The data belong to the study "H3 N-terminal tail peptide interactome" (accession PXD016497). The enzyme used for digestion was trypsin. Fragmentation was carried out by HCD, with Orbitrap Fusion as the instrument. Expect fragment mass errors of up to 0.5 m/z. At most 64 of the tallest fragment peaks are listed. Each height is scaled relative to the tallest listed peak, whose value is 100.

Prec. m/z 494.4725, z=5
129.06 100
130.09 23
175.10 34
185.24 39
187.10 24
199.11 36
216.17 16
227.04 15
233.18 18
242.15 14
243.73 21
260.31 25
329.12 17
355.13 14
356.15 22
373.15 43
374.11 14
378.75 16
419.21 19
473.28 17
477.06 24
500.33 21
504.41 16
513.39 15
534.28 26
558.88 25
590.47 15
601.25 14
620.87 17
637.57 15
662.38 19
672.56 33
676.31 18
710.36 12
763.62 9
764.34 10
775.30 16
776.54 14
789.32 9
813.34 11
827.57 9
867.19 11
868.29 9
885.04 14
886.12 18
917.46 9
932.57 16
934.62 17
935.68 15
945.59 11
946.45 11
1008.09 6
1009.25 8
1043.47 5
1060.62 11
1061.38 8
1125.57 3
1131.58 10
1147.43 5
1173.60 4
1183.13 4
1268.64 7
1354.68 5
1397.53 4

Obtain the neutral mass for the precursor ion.
With 1.00728 as the proton mass, (m/z − 1.00728) × 5 = 2467.326 Da.

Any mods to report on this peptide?
No, nothing to report.

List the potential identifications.
GAVIIFVDKQEHADGLLKDLMR, 99%

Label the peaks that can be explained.
129.06: b2, 175.10: y1, 672.56: y17 3+, 534.28: y4, 419.21: y3, 662.38: y5, 934.62: y16 2+, 473.28: y8 2+, 590.47: y15 3+, 601.25: b6 or b11 2+, 885.04: y15 2+, 710.36: y18 3+, 945.59: y8, 1060.62: y9, 1131.58: y10, 827.57: y14 2+, 763.62: y13 2+, 1268.64: y11, 1008.09: y17 2+, 1147.43: b21 2+, 1397.53: y12